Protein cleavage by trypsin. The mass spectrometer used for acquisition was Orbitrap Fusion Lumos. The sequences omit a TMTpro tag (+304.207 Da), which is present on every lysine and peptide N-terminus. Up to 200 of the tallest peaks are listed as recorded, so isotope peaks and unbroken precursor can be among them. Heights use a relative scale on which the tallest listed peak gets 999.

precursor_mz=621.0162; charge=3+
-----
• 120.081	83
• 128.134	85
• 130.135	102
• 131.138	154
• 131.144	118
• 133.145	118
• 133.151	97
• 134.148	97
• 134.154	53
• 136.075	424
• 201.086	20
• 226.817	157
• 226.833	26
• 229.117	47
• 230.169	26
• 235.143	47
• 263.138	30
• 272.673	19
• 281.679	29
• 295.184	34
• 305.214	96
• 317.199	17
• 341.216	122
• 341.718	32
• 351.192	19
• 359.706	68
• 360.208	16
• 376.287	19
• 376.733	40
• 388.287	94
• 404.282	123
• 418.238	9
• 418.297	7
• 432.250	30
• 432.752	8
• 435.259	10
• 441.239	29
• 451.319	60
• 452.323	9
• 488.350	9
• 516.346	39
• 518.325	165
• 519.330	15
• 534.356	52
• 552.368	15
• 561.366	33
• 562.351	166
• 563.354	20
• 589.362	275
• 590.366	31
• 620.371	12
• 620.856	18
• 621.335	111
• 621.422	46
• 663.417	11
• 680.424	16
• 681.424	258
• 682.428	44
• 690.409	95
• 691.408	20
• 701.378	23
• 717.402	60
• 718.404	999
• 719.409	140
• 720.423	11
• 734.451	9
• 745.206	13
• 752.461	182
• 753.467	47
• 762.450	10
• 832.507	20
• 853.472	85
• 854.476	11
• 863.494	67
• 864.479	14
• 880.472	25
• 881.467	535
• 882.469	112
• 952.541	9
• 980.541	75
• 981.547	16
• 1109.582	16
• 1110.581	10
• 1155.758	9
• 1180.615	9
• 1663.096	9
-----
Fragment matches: 451.319 is y(1)+ +K, 534.356 is y(2)+ +T(-18.01), 681.424 is y(3)+ +F, 341.216 is y(3)++, 752.461 is y(4)+ +A, 376.733 is y(4)++, 404.282 is b(1)+ +V, 518.325 is b(2)+ +N, 589.362 is b(3)+ +A, 718.404 is b(4)+ +E, 881.467 is b(5)+ +Y, 980.541 is b(6)+ +V, 1109.582 is b(7)+ +E, 1180.615 is b(8)+ +A, 516.346 is y(2)-H2O+, 663.417 is y(3)-H2O+, 734.451 is y(4)-H2O+, 863.494 is y(5)-H2O+, 864.479 is y(5)-NH3+, 432.250 is y(5)-H2O++, 701.378 is b(4)-NH3+, 376.287 is a(1)+, 561.366 is a(3)+, 690.409 is a(4)+, 853.472 is a(5)+, 952.541 is a(6)+, 201.086 is internal AE, 229.117 is internal VE, 235.143 is internal YV-CO, 263.138 is internal YV, 120.081 is imm(F), 136.075 is imm(Y), 305.214 is cleaved tag, 128.134 is reporter ion, 130.135 is reporter ion, 131.138 is reporter ion, 131.144 is reporter ion, 133.145 is reporter ion, 133.151 is reporter ion, 134.148 is reporter ion, 134.154 is reporter ion, 341.718 is y(3)++ iso1, 432.752 is y(5)-H2O++ iso1, 452.323 is y(1)+ iso1, 519.330 is b(2)+ iso1, 590.366 is b(3)+ iso1, 682.428 is y(3)+ iso1, 691.408 is a(4)+ iso1, 719.409 is b(4)+ iso1, 753.467 is y(4)+ iso1, 854.476 is a(5)+ iso1, 882.469 is b(5)+ iso1, 981.547 is b(6)+ iso1, 1110.581 is b(7)+ iso1
First choice: VNAEYVEAFT(-18.01)K
Confidence: 90%
Modifications: dehydration on T10; Formula: C74[13C]14H135N15[15N]4O24; Precursor mass error: -0.6 ppm; Share of listed intensity explained: 83%; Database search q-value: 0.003; Residues whose order the peaks leave open: none